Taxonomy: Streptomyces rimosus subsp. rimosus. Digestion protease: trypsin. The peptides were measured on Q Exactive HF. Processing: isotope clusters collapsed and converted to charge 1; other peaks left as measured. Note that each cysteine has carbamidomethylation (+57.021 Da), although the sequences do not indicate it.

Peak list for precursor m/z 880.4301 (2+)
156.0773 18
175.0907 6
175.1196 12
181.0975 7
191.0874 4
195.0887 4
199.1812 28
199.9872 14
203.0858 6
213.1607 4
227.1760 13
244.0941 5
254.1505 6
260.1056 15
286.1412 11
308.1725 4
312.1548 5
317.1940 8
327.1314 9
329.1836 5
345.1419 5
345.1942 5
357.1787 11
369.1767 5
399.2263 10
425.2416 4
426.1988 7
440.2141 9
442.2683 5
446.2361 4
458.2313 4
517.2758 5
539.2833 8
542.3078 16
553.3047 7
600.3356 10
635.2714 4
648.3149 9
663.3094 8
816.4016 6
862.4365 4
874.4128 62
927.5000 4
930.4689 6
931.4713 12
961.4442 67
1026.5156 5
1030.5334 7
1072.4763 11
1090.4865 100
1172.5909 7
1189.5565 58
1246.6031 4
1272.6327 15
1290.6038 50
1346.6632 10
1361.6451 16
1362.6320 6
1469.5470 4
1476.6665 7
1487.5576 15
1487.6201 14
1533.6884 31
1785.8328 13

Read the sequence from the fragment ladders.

Precursor: m/z 880.4301; charge: 2+; neutral mass: 1758.846 Da.

y series, C-terminal residue first, counted from water plus a proton (19.018):
y1 175.1196: +156.1018 = R
y3 317.1940: +142.0744 = perhaps A + A
y4 446.2361: +129.0421 = E
y5 517.2758: +71.0397 = A
y6 648.3149: +131.0391 = M
y8 874.4128: +226.0979 = a gap that may be E + P (this step gives no order)
y9 961.4442: +87.0314 = S
y10 1090.4865: +129.0423 = E
y11 1189.5565: +99.0700 = V
y12 1290.6038: +101.0473 = T
y13 1361.6451: +71.0413 = A
y14 1476.6665: +115.0214 = D
y15 1533.6884: +57.0219 = G
MH+ exceeds the last y ion by 226.16, corresponding to perhaps L/I + L/I

b fragments, read from the N-terminus, starting with one proton (1.007):
b2 227.1760: +226.1687 = perhaps L/I + L/I
b4 399.2263: +172.0503 = a gap that may be D + G (this step gives no order)

What the steps support is [gap 226.1687]GDATVES[gap 226.0979]MAE[gap 142.0744]R; they leave the rest open.

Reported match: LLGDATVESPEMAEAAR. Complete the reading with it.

226.1687 = LL (calculated 226.168)
226.0979 = PE (calculated 226.095)
142.0744 = AA (calculated 142.074)
The peptide's calculated mass is 1758.846 Da.

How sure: very strong
Annotation:
- 175.0907: int MA-CO
- 175.1196: y1
- 199.1812: a2
- 203.0858: int MA
- 227.1760: b2
- 244.0941: int GDA
- 286.1412: int LGD
- 317.1940: y3
- 345.1419: int GDAT
- 357.1787: int LGDA
- 399.2263: b4
- 446.2361: y4
- 517.2758: y5
- 553.3047: b6-H2O
- 648.3149: y6
- 874.4128: y8
- 961.4442: y9
- 1072.4763: y10-H2O
- 1090.4865: y10
- 1189.5565: y11
- 1290.6038: y12
- 1361.6451: y13
- 1476.6665: y14
- 1533.6884: y15